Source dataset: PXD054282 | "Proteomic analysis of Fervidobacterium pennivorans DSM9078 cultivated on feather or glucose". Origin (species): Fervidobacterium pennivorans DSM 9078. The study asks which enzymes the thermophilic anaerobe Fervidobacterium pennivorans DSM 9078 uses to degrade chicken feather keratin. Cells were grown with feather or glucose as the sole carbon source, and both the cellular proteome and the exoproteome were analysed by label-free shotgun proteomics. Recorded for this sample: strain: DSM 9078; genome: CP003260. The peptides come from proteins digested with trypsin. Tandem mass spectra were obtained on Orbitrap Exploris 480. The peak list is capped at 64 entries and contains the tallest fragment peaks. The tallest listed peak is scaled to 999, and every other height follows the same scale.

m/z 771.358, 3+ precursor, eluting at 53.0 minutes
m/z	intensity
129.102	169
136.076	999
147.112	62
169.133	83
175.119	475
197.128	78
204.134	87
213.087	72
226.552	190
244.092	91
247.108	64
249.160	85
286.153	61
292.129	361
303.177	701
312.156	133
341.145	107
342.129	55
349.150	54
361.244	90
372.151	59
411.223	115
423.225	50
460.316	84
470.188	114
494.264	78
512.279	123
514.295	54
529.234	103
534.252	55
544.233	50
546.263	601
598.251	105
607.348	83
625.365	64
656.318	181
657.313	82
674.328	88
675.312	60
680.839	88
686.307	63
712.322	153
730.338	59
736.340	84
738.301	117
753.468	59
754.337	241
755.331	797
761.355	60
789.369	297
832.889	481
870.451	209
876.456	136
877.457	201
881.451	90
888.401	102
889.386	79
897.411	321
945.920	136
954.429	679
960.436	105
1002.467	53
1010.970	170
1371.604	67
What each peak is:
175.119 y1 +R
534.252 y4 +PMM
680.839 y12^2+
789.369 y14^2+ +GC[+57.0215]
832.889 y15^2+ +S
897.411 y16^2+ +E
954.429 y17^2+ +N
1010.970 y18^2+ +L
292.129 b3 +GAY
960.436 y8-NH3
945.920 y17-NH3^2+
136.076 imm. Y
Peptide matches:
* GAYLNESGC[+57.0215]GNVIASERPMMR (0.90)
Chemical formula: C94H154N30O32S3; Theoretical neutral mass: 2311.0508 Da; Matched intensity: 38%; Backbone bonds with an ion: 8 of 20; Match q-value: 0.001; Organism: Fervidobacterium pennivorans